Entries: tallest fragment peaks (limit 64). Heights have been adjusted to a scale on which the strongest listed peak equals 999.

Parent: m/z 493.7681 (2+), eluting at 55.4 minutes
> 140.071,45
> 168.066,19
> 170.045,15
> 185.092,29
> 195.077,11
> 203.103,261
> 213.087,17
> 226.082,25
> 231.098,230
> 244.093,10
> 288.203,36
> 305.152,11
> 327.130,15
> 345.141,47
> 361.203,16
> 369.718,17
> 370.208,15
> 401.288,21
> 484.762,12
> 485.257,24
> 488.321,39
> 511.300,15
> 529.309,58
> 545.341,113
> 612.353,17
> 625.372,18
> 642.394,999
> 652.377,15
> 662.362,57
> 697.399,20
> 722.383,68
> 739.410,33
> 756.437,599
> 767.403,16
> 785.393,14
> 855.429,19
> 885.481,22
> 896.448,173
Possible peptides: {"TENPGSIRI": 0.99}
PTMs: none | Calculated mass: 985.5193 Da | Precursor error: +2.4 ppm | Bond coverage: 8 of 8 | Source protein: Tuftelin (TUFT1, Q9NNX1) | Location: 365-373 | Measured neutral mass: 985.522 Da
Labelled peaks:
203.10 → a2
213.09 → b2-H2O
226.08 → internal EN-H2O
231.10 → b2
244.09 → internal EN
288.20 → y2
327.13 → b3-H2O
345.14 → b3
369.72 → y7-H2O²⁺
370.21 → y7-NH3²⁺
401.29 → y3
484.76 → precursor-H2O²⁺
485.26 → precursor-NH3²⁺
488.32 → y4
511.30 → internal PGSIR
545.34 → y5
625.37 → y6-NH3
642.39 → y6
739.41 → y7-NH3
756.44 → y7
855.43 → b8
885.48 → y8

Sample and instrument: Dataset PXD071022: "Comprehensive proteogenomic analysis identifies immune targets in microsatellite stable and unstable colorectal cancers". Organism: Homo sapiens. Recorded for this sample: material: primary tumor tissue (large intestine); clinical group: mucinous adenocarcinoma; extract: HLA class I peptides (W6/32 immunoprecipitation). Enzyme: none (no digestion step). Note that the instrument was Orbitrap Ascend.